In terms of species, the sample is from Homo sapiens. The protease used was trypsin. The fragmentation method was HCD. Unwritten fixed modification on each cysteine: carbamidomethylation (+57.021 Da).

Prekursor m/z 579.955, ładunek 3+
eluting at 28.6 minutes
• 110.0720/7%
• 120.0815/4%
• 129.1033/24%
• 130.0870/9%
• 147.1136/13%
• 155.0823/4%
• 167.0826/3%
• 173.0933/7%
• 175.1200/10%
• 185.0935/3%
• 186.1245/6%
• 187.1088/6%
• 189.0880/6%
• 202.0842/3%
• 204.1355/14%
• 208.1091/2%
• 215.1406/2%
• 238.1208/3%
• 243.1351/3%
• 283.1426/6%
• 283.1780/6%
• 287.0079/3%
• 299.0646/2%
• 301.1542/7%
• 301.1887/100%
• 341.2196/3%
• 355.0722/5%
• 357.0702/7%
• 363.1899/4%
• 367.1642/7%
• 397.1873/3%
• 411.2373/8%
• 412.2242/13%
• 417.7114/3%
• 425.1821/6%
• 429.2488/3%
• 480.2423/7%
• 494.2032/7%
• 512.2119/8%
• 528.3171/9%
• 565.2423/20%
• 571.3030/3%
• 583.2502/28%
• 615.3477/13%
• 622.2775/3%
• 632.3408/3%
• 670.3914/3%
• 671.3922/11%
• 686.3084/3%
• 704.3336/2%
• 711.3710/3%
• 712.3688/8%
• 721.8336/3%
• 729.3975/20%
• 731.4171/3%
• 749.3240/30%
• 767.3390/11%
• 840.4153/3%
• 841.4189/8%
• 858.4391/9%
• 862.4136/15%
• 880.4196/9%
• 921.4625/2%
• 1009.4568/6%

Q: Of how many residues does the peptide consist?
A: Peptide length = 17 residues.

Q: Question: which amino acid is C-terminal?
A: Lysine, written K.

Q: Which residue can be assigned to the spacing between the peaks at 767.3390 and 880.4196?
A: Here the gap is 113.0806, a match for leucine or isoleucine (L/I) with its residue mass of 113.0841.

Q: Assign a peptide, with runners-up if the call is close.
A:
* TAN(deam)HSAPSLENSVQPGK [99%]

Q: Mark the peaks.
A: y1 +K = 147.1136, y2 +G = 204.1355, y3 +P = 301.1887, y4 +Q = 429.2488, y5 +V = 528.3171, y6 +S = 615.3477, y7 +N = 729.3975, y8 +E = 858.4391, b2 +TA = 173.0933, b4 +N(deam)H = 425.1821, b5 +S = 512.2119, b6 +A = 583.2502, b8 +PS = 767.3390, b9 +L = 880.4196, b10 +E = 1009.4568, y1-H2O = 129.1033, y1-NH3 = 130.0870, y2-H2O = 186.1245, y2-NH3 = 187.1088, y3-H2O = 283.1780, y4-H2O = 411.2373, y4-NH3 = 412.2242, y7-NH3 = 712.3688, y8-NH3 = 841.4189, b2-H2O = 155.0823, b5-H2O = 494.2032, b6-H2O = 565.2423, b8-H2O = 749.3240, b9-H2O = 862.4136, a4 = 397.1873, PS-H2O internal = 167.0826, PS internal = 185.0935, NS internal = 202.0842, LE-CO internal = 215.1406, LE internal = 243.1351, QPG internal = 283.1426, NSV internal = 301.1542, Imm-H = 110.0720

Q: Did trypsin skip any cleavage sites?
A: It has none.

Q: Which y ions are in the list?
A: y1, y2, y3, y4, y5, y6, y7 and y8.

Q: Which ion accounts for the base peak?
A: That peak, m/z 301.1887, is y3: the last 3 residues (PGK), charge 1+.